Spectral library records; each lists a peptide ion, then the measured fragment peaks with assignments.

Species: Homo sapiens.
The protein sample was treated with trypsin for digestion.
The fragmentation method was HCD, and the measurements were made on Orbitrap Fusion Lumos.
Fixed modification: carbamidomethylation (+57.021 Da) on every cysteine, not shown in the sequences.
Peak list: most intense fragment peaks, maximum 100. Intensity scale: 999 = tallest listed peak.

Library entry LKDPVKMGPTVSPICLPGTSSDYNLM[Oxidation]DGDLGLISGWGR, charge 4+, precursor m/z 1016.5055
178.422 <118>,
178.432 <270>,
201.124 <44> "int(TV)",
232.140 <270> "y2",
357.214 <58> "b3",
418.220 <91> "y3",
435.118 <54> "int(M[Oxidation]DGD)",
475.242 <361> "y4",
548.203 <46>,
562.274 <758> "y5",
583.834 <68> "b11^2",
627.352 <139> "b12^2",
675.358 <648> "y6",
696.834 <52> "y13^2",
718.924 <59>,
732.421 <112> "b14^2",
753.372 <54> "y14^2",
788.443 <179> "y7",
812.438 <165> "b15^2",
822.316 <39>,
823.474 <68>,
845.464 <999> "y8",
853.762 <87>,
854.979 <40>,
860.472 <47>,
868.977 <583> "b16^2",
891.458 <103>,
917.505 <45> "b17^2",
925.481 <51>,
934.800 <57>,
935.404 <46>,
940.460 <41>,
958.548 <283> "y9",
978.810 <50>,
988.479 <44>,
992.504 <45>,
997.037 <74>,
1010.524 <50>,
1012.504 <62>,
1012.751 <65>,
1028.547 <46>,
1029.500 <47>,
1030.153 <81>,
1035.828 <141> "b29^3",
1040.551 <61>,
1064.526 <48>,
1070.003 <40>,
1072.662 <68>,
1073.572 <139> "y10",
1074.547 <45>,
1086.853 <42>,
1087.186 <125>,
1087.321 <44>,
1092.525 <70> "b31^3",
1092.862 <154> "b31^3 M+1",
1116.881 <41>,
1121.554 <66>,
1124.878 <71>,
1128.032 <47>,
1130.592 <260> "y11",
1130.889 <75>,
1132.032 <53> "y22-64^2",
1141.080 <117> "b22^2",
1155.528 <118> "y22-17^2",
1164.037 <147> "y22^2",
1166.659 <94> "b11",
1197.467 <52>,
1219.092 <49>,
1222.620 <128> "b23^2",
1245.625 <396> "y12",
1253.695 <136> "b12",
1271.140 <51>,
1279.637 <194> "b24^2",
1280.139 <382> "b24^2 M+1",
1322.183 <47>,
1328.671 <71>,
1336.176 <154> "b25^2",
1369.524 <108>,
1374.655 <55> "y13-18",
1375.640 <53> "y13-17",
1380.734 <62>,
1392.657 <260> "y13",
1396.663 <58> "y26-18^2",
1398.166 <46>,
1406.149 <48>,
1409.681 <59>,
1410.195 <116>,
1463.819 <42> "b14",
1467.719 <56>,
1482.605 <76>,
1497.750 <39>,
1505.732 <72> "y14",
1539.625 <43>,
1544.733 <54> "b29-17^2",
1553.234 <172> "b29^2",
1620.788 <60>,
1638.270 <54>,
1638.790 <124>,
1694.828 <84> "b32^2",
1736.944 <87> "b16"
Confidence: 0.99

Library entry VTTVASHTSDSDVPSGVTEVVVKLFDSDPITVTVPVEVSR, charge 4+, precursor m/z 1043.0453
159.688 <20>,
159.743 <32>,
159.799 <25>,
173.128 <35> "a2",
178.433 <20>,
183.149 <42> "int(PI-28)",
201.123 <27> "b2",
211.144 <23> "int(PI)",
284.161 <68> "b3-18",
294.182 <98> "int(PIT-18)",
302.172 <18> "b3",
312.192 <42> "int(PIT)",
341.183 <24> "int(VPSG)",
343.696 <66> "y6^2",
383.230 <19> "b4-18",
494.298 <40>,
571.273 <23> "int(PSGVTE)",
601.272 <35> "b12^2",
611.268 <19>,
648.881 <74> "y12^2",
650.806 <27> "b13^2",
670.343 <27>,
686.385 <999> "y6",
706.342 <22>,
769.410 <21>,
785.453 <226> "y7",
787.410 <29>,
805.411 <17>,
820.894 <50> "b17^2",
868.480 <27>,
871.420 <28> "b18^2",
886.501 <503> "y8",
904.478 <20>,
926.934 <32> "b19-18^2",
933.997 <23>,
935.939 <47> "b19^2",
957.193 <24> "y27^3",
958.467 <20> "b28^3",
985.472 <55> "b20^2",
985.570 <195> "y9",
985.975 <73> "b20^2 M+1",
990.827 <55> "b29^3",
991.161 <136> "b29^3 M+1",
999.491 <31>,
1001.539 <18>,
1034.057 <17>,
1035.011 <60> "b21^2",
1038.794 <31> "p-17^4",
1039.044 <39> "p-17^4 M+1",
1056.200 <20>,
1056.534 <45>,
1062.203 <41> "b31^3",
1062.538 <87> "b31^3 M+1",
1084.544 <50> "b22^2",
1086.617 <388> "y10",
1089.224 <23>,
1089.557 <61>,
1098.583 <30>,
1100.611 <30> "y20^2",
1117.235 <25>,
1122.906 <25>,
1128.909 <27> "b33^3",
1129.243 <64> "b33^3 M+1",
1150.144 <16> "y21^2",
1156.260 <16>,
1197.652 <26>,
1199.689 <34>,
1201.535 <136> "b12",
1205.130 <94> "b24^2",
1214.677 <18> "y22^2",
1233.638 <29>,
1265.190 <35> "y23^2",
1278.666 <118> "b25^2",
1296.748 <86> "y12",
1298.724 <33>,
1300.603 <543> "b13",
1314.726 <16> "y24^2",
1336.178 <81> "b26^2",
1379.696 <29> "b27^2",
1397.768 <20>,
1426.775 <22> "y27-17^2",
1428.205 <32> "b28-18^2",
1435.284 <55> "y27^2",
1437.209 <573> "b28^2",
1443.773 <17>,
1484.694 <18> "b15",
1486.730 <16>,
1526.812 <19>,
1528.783 <23>,
1541.710 <17> "b16",
1542.278 <143> "b30^2",
1573.811 <49>,
1583.795 <61> "b31-18^2",
1592.801 <22> "b31^2",
1640.779 <54> "b17",
1642.807 <26>,
1683.855 <28> "b33-18^2",
1742.874 <16>,
1783.949 <17>,
1969.934 <21> "b20"
Confidence: 0.99